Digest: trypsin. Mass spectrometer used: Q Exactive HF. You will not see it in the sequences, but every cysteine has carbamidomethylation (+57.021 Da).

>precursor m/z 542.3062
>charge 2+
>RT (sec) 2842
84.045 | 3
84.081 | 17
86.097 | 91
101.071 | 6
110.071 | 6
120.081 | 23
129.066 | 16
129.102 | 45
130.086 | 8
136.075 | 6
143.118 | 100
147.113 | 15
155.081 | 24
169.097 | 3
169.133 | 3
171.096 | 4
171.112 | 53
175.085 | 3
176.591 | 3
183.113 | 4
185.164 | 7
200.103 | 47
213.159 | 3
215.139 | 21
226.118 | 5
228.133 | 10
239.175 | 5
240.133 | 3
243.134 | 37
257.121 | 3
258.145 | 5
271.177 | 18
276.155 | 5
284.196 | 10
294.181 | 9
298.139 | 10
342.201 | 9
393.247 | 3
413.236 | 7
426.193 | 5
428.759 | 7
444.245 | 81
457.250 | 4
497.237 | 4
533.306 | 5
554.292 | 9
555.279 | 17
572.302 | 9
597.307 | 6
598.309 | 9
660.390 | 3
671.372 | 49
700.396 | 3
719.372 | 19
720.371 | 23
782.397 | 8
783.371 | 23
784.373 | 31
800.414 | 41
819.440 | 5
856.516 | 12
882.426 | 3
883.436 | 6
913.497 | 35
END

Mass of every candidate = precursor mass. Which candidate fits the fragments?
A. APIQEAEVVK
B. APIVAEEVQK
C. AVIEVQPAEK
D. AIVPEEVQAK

Option C, AVIEVQPAEK. The b and y ion matches total 2 for A, 2 for B, 11 for C and 3 for D.

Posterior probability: 99%
Ions assigned: y1 at 147.11 | y2 at 276.16 | y4 at 444.25 | y5 at 572.30 | y6 at 671.37 | y7 at 800.41 | y8 at 913.50 | y8++ at 457.25 | b2 at 171.11 | b3 at 284.20 | b4 at 413.24 | y1-H2O at 129.10 | y1-NH3 at 130.09 | y2-H2O at 258.15 | y5-H2O at 554.29 | y5-NH3 at 555.28 | y7-H2O at 782.40 | a2 at 143.12 | PA internal at 169.10 | VI-CO internal at 185.16 | VI internal at 213.16 | IE-CO internal at 215.14 | QP internal at 226.12 | VQ internal at 228.13 | IE internal at 243.13 | PAE internal at 298.14 | VIE internal at 342.20 | Imm-E-H2O at 84.05 | Imm-K-NH3 at 84.08 | Imm-L/I at 86.10 | Imm-Q at 101.07